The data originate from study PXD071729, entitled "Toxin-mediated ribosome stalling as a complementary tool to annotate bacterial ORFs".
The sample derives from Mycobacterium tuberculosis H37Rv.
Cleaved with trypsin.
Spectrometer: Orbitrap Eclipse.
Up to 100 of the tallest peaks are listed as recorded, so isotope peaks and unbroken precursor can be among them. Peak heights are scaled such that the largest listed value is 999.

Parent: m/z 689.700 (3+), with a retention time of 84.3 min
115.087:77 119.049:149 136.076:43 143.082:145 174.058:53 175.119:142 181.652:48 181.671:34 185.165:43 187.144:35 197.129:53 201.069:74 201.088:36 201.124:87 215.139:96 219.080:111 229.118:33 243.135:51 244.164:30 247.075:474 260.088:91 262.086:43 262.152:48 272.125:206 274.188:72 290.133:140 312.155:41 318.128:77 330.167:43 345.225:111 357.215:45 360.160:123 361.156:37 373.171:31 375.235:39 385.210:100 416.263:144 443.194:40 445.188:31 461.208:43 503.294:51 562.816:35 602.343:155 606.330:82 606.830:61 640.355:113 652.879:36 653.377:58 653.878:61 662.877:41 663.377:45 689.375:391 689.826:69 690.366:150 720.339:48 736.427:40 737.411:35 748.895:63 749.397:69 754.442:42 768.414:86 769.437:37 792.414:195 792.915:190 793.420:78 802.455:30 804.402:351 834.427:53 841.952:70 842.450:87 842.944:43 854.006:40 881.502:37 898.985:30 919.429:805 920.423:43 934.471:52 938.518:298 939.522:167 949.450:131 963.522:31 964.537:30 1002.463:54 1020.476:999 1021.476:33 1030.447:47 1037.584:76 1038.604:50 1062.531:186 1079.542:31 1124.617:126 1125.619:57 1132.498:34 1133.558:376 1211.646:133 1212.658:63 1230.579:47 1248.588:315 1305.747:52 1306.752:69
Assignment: AAELVSGDLSSVGLQHQLSR (very high)
PTMs: none | Calculated monoisotopic mass: 2066.0756 Da | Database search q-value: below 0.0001 | Source protein: Probable cation-transporting ATPase I (ctpH, P96271) | Taxon: Mycobacterium tuberculosis | Measured neutral mass: 2066.078 Da
What each peak is: a2 115.087 | b2 143.082 | y1 175.119 | int. SGD 260.088 | y2 262.152 | b3 272.125 | a4 357.215 | int. SGDL 373.171 | y3 375.235 | b4 385.210 | y4 503.294 | y10^2 562.816 | y11^2 606.330 | y11^2 isotope 606.830 | y5 640.355 | y12-H2O^2 653.878 | y12^2 662.877 | y12^2 isotope 663.377 | y14^2 748.895 | y14^2 isotope 749.397 | y6 768.414 | y15^2 792.414 | y15^2 isotope 792.915 | y15^2 2nd isotope 793.420 | y16^2 841.952 | y16^2 isotope 842.450 | y16^2 2nd isotope 842.944 | y7 881.502 | y8 938.518 | y8 isotope 939.522 | y9 1037.584 | y10 1124.617 | y10 isotope 1125.619 | y11 1211.646 | y11 isotope 1212.658